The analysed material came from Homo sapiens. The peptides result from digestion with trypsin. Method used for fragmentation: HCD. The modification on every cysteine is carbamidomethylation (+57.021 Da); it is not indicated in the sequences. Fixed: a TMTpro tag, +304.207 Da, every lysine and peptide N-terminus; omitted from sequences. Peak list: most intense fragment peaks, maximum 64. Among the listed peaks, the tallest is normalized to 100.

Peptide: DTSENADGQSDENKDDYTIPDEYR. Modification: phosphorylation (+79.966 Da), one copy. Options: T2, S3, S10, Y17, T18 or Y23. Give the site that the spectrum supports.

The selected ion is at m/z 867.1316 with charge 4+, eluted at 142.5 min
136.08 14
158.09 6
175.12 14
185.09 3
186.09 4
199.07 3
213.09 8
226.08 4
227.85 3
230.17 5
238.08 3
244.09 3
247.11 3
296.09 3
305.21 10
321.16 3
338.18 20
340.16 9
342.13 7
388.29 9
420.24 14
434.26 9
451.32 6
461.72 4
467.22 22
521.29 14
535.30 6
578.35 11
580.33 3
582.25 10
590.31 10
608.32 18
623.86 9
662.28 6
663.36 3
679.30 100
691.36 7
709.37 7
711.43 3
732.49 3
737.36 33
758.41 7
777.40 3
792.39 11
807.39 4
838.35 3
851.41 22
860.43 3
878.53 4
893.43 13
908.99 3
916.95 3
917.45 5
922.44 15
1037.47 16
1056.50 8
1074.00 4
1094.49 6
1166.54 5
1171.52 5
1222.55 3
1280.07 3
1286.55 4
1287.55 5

It is on S10, making the peptide DTSENADGQS(ph)DENKDDYTIPDEYR. Ion evidence (b3 at 608.32, b4 at 737.36 and b7 at 1037.47) fits S10, not S3. The site that agrees with y8 at 1056.50, y9 at 1171.52 and y10 at 1286.55 is S10 and not Y17. b3 at 608.32, b4 at 737.36 and b7 at 1037.47 can be matched with the modification on S10, but not with it on T2.

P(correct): 99%
Assignments: 136.08 imm. Y, 158.09 y1-NH3, 175.12 y1, 185.09 internal PD-CO, 186.09 internal NA, 213.09 internal PD, 226.08 internal EN-H2O, 244.09 internal EN, 305.21 whole tag, 321.16 y2-NH3, 338.18 y2, 340.16 y5++, 342.13 internal PDE, 420.24 b1, 467.22 y3, 521.29 b2, 580.33 a3, 582.25 y4, 590.31 b3-H2O, 608.32 b3, 662.28 y5-NH3, 663.36 internal KDD, 679.30 y5, 709.37 a4, 737.36 b4, 777.40 internal NKDD, 792.39 y6, 851.41 b5, 893.43 y7, 916.95 y12++, 917.45 y12++ M+1, 922.44 b6, 1037.47 b7, 1056.50 y8, 1094.49 b8, 1171.52 y9, 1222.55 b9, 1286.55 y10, 1287.55 y10 M+1